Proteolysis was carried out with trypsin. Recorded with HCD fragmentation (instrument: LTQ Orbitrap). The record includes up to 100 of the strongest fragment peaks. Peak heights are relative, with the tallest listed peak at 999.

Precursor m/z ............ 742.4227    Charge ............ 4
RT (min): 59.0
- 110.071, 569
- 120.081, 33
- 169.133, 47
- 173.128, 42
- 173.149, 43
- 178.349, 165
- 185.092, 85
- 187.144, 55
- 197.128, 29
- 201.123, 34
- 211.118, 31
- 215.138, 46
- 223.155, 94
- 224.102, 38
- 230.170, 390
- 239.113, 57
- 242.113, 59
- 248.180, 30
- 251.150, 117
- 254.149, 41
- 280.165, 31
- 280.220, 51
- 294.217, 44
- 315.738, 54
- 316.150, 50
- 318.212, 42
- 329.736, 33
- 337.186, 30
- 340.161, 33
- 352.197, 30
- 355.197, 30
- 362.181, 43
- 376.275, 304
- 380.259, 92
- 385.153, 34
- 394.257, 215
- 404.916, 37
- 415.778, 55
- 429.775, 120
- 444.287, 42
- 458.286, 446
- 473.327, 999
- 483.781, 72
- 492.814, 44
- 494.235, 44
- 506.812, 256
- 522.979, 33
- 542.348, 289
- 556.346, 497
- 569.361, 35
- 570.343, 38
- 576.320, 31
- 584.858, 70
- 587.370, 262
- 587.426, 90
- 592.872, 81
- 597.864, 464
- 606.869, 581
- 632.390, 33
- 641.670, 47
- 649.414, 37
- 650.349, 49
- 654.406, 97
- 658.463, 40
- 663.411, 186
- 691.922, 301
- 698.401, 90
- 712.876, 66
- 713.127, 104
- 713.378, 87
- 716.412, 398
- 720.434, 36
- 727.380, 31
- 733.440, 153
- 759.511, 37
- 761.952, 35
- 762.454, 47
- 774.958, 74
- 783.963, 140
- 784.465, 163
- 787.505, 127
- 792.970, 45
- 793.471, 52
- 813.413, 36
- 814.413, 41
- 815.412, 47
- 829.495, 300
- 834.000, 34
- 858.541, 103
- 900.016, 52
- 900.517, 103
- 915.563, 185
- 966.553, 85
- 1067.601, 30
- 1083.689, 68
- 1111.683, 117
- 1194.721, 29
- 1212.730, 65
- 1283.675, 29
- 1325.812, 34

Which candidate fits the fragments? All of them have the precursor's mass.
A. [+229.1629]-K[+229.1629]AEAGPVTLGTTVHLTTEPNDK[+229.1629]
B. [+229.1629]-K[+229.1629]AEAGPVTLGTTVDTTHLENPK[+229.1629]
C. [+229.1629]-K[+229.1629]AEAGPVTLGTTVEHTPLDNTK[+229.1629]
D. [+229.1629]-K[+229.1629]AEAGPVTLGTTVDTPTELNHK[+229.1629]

Candidate B, [+229.1629]-K[+229.1629]AEAGPVTLGTTVDTTHLENPK[+229.1629].

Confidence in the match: near certain
Peak annotations:
y2	473.327
b8^2	606.869
H immonium	110.071
b7^2	556.346
b8-18^2	597.864
b5^2	458.286
y4	716.412
intact tag	230.170
y1	376.275
b10^2	691.922
y5	829.495
y3	587.370
b6^2	506.812
b3^2	394.257
b9^2	663.411
b5	915.563
b12-18^2 isotope	784.465
b11-18^2	733.440
b12-18^2	783.963
b3	787.505
b4^2	429.775
int HL	251.150
b7	1111.683
b14^2 isotope	900.517
b4	858.541
b9-18^2	654.406
int HL-28	223.155
y4-18	698.401
b1	587.426
y6	966.553
y6^2	483.781
a7	1083.689
b8	1212.730
int TH	239.113
int TL-28	187.144
b12^2 isotope	793.471
b14^2	900.016
int TVD	316.150
int PV-28	169.133
int TL	215.138
b12^2	792.970
b1^2	294.217
int HLEN	494.235
int VT-28	173.128
int GPV	254.149
b2	658.463
y3-17	570.343
a3	759.511
y3-18	569.361
b9	1325.812
int VT	201.123
int TTH	340.161
b2^2	329.736
int TH-28	211.118
y8-17^2	576.320
int GPVT	355.197
int THL	352.197
y7	1067.601
int PV	197.128
y9	1283.675
b8-18	1194.721